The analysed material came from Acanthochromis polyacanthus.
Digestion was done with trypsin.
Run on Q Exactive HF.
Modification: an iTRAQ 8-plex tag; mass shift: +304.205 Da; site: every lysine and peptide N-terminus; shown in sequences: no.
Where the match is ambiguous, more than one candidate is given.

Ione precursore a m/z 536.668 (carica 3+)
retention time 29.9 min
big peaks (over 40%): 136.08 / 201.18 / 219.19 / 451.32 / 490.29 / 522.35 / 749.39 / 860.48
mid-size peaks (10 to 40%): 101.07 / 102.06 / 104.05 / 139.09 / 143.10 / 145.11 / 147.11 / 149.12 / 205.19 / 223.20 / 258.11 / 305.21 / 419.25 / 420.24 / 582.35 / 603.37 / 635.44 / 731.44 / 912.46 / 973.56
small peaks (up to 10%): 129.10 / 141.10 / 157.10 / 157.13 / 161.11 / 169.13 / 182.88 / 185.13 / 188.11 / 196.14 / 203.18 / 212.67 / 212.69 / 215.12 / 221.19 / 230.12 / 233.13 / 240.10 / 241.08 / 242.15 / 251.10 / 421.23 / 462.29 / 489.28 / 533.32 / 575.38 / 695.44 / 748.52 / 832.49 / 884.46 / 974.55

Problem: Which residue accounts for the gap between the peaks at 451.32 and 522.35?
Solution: They sit 71.03 apart, and that matches alanine (A) (residue mass 71.04).

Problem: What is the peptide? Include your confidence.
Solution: NALQELLAK
How sure: firm, 99%

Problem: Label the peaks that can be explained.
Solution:
immonium Q	101.07
immonium E	102.06
intact tag	305.21
b1	419.25
y1	451.32
a2	462.29
b2	490.29
y2	522.35
a3	575.38
b3	603.37
y3	635.44
b4	731.44
y4	748.52
a5	832.49
b5	860.48
b6	973.56

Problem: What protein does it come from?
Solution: 40S ribosomal protein S25 (A0A3Q1EWT2), residues 109 to 117 (other genes whose proteins hold it: 1).

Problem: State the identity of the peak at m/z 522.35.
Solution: Peak at m/z 522.35, assigned y2: the last 2 residues (AK), charge 1+.

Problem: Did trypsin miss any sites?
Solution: No site was missed.